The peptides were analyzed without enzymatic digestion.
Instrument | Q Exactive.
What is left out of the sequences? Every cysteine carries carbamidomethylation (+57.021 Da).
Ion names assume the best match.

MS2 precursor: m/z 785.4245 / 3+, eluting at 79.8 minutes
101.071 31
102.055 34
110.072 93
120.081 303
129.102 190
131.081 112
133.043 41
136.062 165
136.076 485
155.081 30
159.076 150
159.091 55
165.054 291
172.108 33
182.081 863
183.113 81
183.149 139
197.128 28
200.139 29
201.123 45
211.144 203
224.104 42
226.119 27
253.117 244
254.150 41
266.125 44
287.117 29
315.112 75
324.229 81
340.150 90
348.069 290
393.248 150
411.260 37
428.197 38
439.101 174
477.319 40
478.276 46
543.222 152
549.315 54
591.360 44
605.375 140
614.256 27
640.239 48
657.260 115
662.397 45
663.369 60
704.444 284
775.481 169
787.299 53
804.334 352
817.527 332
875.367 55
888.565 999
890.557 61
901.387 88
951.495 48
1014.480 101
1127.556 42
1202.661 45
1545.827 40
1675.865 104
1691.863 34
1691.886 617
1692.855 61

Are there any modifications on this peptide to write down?
No modifications to list.

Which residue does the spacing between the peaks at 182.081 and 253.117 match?
Taking the difference yields 71.036, in agreement with alanine (A), residue mass 71.037.

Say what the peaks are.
[(182.081, "y1"), (253.117, "y2"), (340.150, "y3"), (663.369, "y6"), (477.319, "b4"), (605.375, "b5"), (704.444, "b6"), (817.527, "b7"), (888.565, "b8"), (1202.661, "b11"), (1691.886, "b15"), (131.081, "int. SA-CO"), (155.081, "int. PG"), (159.076, "int. SA"), (183.113, "int. LS-H2O"), (183.149, "int. PL-CO"), (201.123, "int. LS"), (211.144, "int. PL"), (226.119, "int. APG"), (266.125, "int. HQ"), (315.112, "int. PGC"), (324.229, "int. PLL"), (411.260, "int. PLLS"), (428.197, "int. PGCL"), (478.276, "int. IHQV"), (543.222, "int. PGCLD"), (657.260, "int. PGCLDN"), (101.071, "imm. Q"), (110.072, "imm. H"), (120.081, "imm. F"), (133.043, "imm. C(cam)"), (136.076, "imm. Y")]

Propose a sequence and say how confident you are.
LLIHQVLAPGCLDNFPLLSAY
Confidence: 99%
Could also be: none in contention

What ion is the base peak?
It is b8 at m/z 888.565: the first 8 residues (LLIHQVLA), charge 1+.